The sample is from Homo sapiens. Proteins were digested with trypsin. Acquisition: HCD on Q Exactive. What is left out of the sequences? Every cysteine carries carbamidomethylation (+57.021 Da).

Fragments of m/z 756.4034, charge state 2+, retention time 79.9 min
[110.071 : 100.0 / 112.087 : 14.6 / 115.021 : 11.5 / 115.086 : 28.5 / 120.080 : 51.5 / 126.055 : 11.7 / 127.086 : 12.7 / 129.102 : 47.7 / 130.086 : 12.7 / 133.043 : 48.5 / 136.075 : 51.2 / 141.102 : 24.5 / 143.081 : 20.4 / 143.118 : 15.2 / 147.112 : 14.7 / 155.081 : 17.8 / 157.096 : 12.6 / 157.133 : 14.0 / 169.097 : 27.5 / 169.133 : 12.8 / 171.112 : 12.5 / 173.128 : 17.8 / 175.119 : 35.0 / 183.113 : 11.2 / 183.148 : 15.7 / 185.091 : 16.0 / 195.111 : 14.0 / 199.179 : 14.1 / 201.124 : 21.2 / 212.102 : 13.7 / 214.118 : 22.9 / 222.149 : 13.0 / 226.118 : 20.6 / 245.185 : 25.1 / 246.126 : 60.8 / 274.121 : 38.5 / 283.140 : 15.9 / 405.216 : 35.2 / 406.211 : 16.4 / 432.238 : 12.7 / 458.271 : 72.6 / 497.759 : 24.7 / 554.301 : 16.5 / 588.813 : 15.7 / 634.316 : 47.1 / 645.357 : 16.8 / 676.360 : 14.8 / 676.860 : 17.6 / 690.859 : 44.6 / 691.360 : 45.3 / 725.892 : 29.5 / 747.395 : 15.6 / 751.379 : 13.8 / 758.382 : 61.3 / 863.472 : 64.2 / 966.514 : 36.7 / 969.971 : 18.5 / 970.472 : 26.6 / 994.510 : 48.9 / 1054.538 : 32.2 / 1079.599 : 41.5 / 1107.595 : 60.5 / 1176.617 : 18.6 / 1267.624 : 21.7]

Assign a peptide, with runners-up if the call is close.
LSTRPPPNMICLL
Estimated confidence: 99%

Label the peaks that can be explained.
458.271  b4
863.472  b8
1107.595  b10
994.510  b9
133.043  immonium C(cam)
634.316  b11++
691.360  b12++ iso1
690.859  b12++
1079.599  a10
966.514  a9
405.216  y3
1054.538  y9
245.185  y2
497.759  b9++
1267.624  b11
201.124  b2
173.128  a2
554.301  b10++
406.211  int(PPPN)
747.395  p-H2O++
112.087  immonium R-NH3
432.238  b8++
183.113  b2-H2O

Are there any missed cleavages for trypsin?
Missed sites: 0.

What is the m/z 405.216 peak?
m/z 405.216 is labelled y3, which refers to the last 3 residues (CLL), charge 1+.

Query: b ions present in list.
b2, b4, b8, b9, b10, b11 and b12.